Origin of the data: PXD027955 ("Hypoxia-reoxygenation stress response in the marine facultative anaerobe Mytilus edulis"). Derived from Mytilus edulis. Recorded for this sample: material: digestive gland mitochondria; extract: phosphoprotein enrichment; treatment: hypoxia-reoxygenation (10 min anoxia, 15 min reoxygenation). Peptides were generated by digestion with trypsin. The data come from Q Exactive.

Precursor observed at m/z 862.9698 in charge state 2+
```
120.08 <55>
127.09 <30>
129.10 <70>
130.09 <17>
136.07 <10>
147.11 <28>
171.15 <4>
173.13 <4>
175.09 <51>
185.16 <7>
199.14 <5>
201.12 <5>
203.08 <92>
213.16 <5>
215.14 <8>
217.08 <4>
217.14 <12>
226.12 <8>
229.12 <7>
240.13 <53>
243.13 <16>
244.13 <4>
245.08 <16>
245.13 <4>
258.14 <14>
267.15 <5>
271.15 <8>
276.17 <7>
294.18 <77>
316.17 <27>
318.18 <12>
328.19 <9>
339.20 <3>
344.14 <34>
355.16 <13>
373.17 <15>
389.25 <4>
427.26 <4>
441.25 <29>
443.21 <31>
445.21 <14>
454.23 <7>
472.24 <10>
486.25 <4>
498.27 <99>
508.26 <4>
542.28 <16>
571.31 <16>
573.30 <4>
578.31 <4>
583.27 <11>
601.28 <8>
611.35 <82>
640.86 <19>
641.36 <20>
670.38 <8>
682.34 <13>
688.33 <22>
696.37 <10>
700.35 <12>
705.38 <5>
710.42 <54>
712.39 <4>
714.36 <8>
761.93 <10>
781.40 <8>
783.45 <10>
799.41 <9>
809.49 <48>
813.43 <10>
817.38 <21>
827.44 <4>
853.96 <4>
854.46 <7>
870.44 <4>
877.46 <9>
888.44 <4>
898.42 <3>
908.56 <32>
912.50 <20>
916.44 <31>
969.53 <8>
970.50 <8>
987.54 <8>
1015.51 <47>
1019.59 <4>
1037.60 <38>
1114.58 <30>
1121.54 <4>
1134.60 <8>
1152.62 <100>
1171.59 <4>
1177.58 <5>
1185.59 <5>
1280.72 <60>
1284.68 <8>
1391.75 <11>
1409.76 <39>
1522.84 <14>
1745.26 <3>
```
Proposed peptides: {"AMIEKDEVVVIGFFK": "99%"}
Modifications: none | Theoretical neutral mass: 1723.9219 Da | Mass error: +1.8 ppm | Matched intensity: 84% | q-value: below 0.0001 | Organism: Mytilus edulis | Precursor neutral mass: 1723.925 Da
Annotation: 120.08 (immonium F); 129.10 (y1-H2O); 130.09 (y1-NH3); 147.11 (y1); 171.15 (int. VV-CO); 175.09 (a2); 185.16 (int. VI-CO); 199.14 (int. VV); 201.12 (int. EV-CO); 203.08 (b2); 213.16 (int. VI); 215.14 (int. IE-CO); 217.08 (int. DE-CO); 217.14 (int. MI-CO); 229.12 (int. EV); 240.13 (int. EK-H2O); 243.13 (int. IE); 244.13 (int. KD); 245.08 (int. DE); 245.13 (int. MI); 258.14 (int. EK); 276.17 (y2-H2O); 294.18 (y2); 316.17 (b3); 318.18 (int. IGF); 328.19 (int. EVV); 344.14 (int. DEV); 355.16 (int. EKD-H2O); 373.17 (int. EKD); 427.26 (int. EVVV); 441.25 (y3); 443.21 (int. DEVV); 445.21 (b4); 472.24 (int. KDEV); 486.25 (int. IEKD); 498.27 (y4); 508.26 (b9 2+); 573.30 (b5); 611.35 (y5); 640.86 (y11 2+); 641.36 (y11 2+ M+1); 688.33 (b6); 705.38 (y12 2+); 710.42 (y6); 761.93 (y13 2+); 781.40 (b14-NH3 2+); 809.49 (y7); 817.38 (b7); 827.44 (y14 2+); 853.96 (precursor-H2O 2+); 854.46 (precursor-NH3 2+); 898.42 (b8-H2O); 908.56 (y8); 916.44 (b8); 1015.51 (b9); 1019.59 (y9-H2O); 1037.60 (y9); 1114.58 (b10); 1152.62 (y10); 1280.72 (y11); 1284.68 (b12); 1391.75 (y12-H2O); 1409.76 (y12); 1522.84 (y13)